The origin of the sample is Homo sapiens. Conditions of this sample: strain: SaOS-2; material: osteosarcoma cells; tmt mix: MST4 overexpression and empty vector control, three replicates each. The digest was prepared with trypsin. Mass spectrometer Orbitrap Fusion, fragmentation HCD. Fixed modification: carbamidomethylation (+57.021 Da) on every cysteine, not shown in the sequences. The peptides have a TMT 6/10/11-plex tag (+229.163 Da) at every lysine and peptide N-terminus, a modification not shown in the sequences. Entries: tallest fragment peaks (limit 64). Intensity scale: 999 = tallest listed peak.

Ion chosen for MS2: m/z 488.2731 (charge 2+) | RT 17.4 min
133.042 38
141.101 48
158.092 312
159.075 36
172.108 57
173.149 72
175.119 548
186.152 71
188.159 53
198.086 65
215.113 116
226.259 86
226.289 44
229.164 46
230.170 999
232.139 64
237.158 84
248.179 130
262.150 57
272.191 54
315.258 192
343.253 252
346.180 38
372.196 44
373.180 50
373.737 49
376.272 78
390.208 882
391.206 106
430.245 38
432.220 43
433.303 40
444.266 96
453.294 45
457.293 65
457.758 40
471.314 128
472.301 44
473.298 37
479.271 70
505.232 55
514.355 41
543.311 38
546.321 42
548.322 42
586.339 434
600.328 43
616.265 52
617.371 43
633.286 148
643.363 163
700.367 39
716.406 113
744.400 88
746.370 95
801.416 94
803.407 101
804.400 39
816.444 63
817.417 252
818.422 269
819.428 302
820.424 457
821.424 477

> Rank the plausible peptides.
IQDGTGR
Confidence: 99%
Could also be: n/a

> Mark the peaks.
y_1 +R 175.119 | y_2 +G 232.139 | y_4 +GT 390.208 | y_5 +D 505.232 | y_6 +Q 633.286 | b_1 +I 343.253 | b_2 +Q 471.314 | b_3 +D 586.339 | b_4 +G 643.363 | b_5 +T 744.400 | b_6 +G 801.416 | y_1-NH3 158.092 | y_2-NH3 215.113 | y_4-H2O 372.196 | y_4-NH3 373.180 | y_6-NH3 616.265 | b_2-H2O 453.294 | a_1 315.258 | a_5 716.406 | prec-H2O(2+) 479.271 | internal GT 159.075 | whole tag 230.170

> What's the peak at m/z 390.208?
The identity of the m/z 390.208 peak is y_4: the last 4 residues (GTGR), charge 1+.

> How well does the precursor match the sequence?
Using the theoretical m/z of 488.2747, one obtains an error of -3.2 ppm.

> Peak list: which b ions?
b1, b2, b3, b4, b5 and b6.

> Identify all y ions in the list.
y1, y2, y4, y5 and y6.